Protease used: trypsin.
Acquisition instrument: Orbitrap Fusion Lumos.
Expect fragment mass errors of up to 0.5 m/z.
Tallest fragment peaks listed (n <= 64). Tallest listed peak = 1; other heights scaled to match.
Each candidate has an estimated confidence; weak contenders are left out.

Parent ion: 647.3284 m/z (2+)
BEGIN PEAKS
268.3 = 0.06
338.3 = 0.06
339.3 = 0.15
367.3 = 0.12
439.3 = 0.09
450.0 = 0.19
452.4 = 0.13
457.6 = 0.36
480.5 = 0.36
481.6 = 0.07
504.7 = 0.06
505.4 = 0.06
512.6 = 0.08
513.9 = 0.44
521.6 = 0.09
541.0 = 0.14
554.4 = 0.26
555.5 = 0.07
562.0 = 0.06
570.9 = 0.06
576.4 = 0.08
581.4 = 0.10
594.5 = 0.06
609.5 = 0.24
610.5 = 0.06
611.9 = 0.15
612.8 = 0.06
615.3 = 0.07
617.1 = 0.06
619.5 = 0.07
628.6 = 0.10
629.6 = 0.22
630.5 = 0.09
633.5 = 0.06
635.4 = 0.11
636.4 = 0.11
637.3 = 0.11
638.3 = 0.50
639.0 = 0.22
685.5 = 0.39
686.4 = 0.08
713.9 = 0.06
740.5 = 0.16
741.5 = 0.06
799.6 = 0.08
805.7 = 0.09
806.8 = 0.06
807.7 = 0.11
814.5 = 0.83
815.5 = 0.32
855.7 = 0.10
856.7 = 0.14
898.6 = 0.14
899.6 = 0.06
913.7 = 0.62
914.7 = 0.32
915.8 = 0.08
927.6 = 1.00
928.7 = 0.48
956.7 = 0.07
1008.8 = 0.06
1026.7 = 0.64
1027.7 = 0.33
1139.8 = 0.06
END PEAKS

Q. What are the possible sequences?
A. GPIVLEMDTYR
Confidence in the match: 99%

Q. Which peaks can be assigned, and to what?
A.
927.6 → y7
814.5 → y6
1026.7 → y8
638.3 → precursor-H2O^2
928.7 → y7+i
513.9 → y8^2
685.5 → y5
480.5 → b5
1027.7 → y8+i
815.5 → y6+i
554.4 → y4
609.5 → b6
740.5 → b7
339.3 → a4
452.4 → a5
367.3 → b4
855.7 → b8
439.3 → y3
686.4 → y5+i
481.6 → b5+i
956.7 → b9
555.5 → y4+i
338.3 → y2
1139.8 → y9
610.5 → b6+i
268.3 → b3
741.5 → b7+i

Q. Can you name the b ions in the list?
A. b3, b4, b5, b6, b7, b8 and b9.

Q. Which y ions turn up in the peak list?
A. y2, y3, y4, y5, y6, y7, y8 and y9.